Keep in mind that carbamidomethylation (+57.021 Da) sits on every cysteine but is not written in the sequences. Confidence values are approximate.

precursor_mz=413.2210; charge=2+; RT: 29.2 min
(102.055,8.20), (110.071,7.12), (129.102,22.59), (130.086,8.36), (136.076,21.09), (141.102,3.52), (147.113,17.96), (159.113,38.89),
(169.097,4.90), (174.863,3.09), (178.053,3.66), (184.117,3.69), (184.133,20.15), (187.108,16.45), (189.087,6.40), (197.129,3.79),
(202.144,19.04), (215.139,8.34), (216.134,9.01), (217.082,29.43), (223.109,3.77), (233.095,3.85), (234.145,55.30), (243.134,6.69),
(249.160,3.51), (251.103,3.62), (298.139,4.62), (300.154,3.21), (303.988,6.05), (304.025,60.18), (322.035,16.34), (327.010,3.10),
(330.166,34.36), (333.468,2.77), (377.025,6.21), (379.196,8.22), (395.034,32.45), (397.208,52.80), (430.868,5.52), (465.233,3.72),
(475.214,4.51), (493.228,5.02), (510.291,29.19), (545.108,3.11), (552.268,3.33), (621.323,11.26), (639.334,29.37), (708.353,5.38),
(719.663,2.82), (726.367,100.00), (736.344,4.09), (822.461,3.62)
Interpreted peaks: 147.113 [y1] | 234.145 [y2] | 397.208 [y3] | 510.291 [y4] | 639.334 [y5] | 726.367 [y6] | 187.108 [b2] | 129.102 [y1-H2O] | 130.086 [y1-NH3] | 216.134 [y2-H2O] | 379.196 [y3-H2O] | 621.323 [y5-H2O] | 708.353 [y6-H2O] | 169.097 [b2-H2O] | 298.139 [b3-H2O] | 159.113 [a2] | 189.087 [SE-CO internal] | 215.139 [EI-CO internal] | 217.082 [SE internal] | 223.109 [YS-CO internal] | 243.134 [EI internal] | 251.103 [YS internal] | 330.166 [SEI internal] | 493.228 [SEIY internal] | 102.055 [imm. E] | 136.076 [imm. Y]
Proposed peptides:
1) VSEIYSK	secure
Modified residues: none
Precursor error: -0.6 ppm
Share of listed intensity explained: 70%
Bond coverage: 6 of 6
Measured neutral mass: 824.427 Da
Residues the ladder does not order: none

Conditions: Digestion of the proteins employed trypsin. Mass spectrometer Q Exactive, fragmentation HCD.